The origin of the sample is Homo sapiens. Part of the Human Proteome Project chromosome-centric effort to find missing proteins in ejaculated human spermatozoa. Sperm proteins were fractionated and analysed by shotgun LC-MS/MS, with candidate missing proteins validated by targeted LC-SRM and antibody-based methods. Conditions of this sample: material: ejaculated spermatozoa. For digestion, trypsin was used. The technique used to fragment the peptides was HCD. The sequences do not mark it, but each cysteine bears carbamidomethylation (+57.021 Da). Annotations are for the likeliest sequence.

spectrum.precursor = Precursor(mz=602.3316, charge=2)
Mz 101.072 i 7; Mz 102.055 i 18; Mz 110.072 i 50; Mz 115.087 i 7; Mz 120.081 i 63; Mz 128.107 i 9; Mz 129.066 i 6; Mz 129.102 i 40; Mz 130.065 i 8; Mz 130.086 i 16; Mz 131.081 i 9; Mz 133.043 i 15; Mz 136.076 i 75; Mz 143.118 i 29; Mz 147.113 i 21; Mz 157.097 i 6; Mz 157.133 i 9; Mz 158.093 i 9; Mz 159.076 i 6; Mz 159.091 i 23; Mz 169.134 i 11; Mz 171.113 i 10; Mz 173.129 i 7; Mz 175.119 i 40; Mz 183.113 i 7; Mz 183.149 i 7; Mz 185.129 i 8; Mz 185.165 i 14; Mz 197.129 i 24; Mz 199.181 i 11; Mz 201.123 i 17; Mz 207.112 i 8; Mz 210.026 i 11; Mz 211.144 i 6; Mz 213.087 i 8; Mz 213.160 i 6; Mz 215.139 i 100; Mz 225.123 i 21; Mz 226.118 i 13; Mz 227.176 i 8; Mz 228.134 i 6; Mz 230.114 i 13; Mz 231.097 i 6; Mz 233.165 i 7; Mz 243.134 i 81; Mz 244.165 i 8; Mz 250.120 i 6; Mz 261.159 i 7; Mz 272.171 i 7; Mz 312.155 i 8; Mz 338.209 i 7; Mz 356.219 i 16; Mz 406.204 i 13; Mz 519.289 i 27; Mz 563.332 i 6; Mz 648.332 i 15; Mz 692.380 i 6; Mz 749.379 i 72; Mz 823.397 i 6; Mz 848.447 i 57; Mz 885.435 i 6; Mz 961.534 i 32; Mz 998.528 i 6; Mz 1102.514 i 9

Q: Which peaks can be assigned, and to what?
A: {"a2": 215.139, "b2": 243.134, "y7": 749.379, "y8": 848.447, "y1": 175.119, "y9": 961.534, "int LG-CO": 143.118, "y5": 519.289, "b2-H2O": 225.123, "a1": 102.055, "int VT": 201.123, "b3": 356.219, "y6": 648.332, "int LV-CO": 185.165, "y4": 406.204, "int LL-CO": 199.181, "int LG": 171.113, "y1-NH3": 158.093, "int LL": 227.176, "int TE-H2O": 213.087, "int VT-CO": 173.129, "b3-H2O": 338.209, "int VT-H2O": 183.113, "int TE": 231.097, "int LV": 213.160}

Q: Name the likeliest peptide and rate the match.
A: [Acetyl]-SLLVTELGSSR
Match confidence: 0.99

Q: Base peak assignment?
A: The peak at m/z 215.139 is a2: the first 2 residues (SL), charge 1+, minus CO.

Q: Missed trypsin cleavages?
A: No.

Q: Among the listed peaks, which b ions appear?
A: b2 and b3.